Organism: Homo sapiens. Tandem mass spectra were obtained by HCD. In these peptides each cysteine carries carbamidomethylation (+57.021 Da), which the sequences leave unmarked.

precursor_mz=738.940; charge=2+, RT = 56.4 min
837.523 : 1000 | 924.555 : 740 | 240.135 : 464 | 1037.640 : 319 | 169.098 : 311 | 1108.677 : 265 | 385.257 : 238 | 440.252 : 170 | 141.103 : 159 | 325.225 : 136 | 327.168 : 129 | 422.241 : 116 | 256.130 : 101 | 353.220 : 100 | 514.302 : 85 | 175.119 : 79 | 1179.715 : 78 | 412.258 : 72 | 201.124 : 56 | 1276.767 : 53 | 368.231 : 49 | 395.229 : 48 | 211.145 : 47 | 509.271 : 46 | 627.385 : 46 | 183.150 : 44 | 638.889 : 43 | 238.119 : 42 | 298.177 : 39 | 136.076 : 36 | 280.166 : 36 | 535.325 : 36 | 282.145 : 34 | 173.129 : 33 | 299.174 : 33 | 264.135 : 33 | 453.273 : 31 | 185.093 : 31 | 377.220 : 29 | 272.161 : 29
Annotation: y1 = 175.12 | y3 = 385.26 | y4 = 514.30 | y5 = 627.39 | y7 = 837.52 | y8 = 924.56 | y9 = 1037.64 | y10 = 1108.68 | y11 = 1179.72 | y12 = 1276.77 | y12^2 = 638.89 | b2 = 201.12 | b3 = 298.18 | b5 = 440.25 | y3-17 = 368.23 | b3-18 = 280.17 | b5-18 = 422.24 | b6-18 = 535.33 | a2 = 173.13 | a5 = 412.26 | int(PA-28) = 141.10 | int(PA) = 169.10 | int(PL-28) = 183.15 | int(SP) = 185.09 | int(PL) = 211.15 | int(SPA-18) = 238.12 | int(PAA) = 240.14 | int(SPA) = 256.13 | int(ALS) = 272.16 | int(SPAA) = 327.17 | int(PAAL) = 353.22 | int(PLLE) = 453.27
Proposed peptide: LSPAALSPLLEPIR [highly likely]
Elemental formula: C68H117N17O19; Matched intensity: 93%; Cleavages seen: 10 of 13; Taxon: Homo sapiens; Neutral mass: 1475.865 Da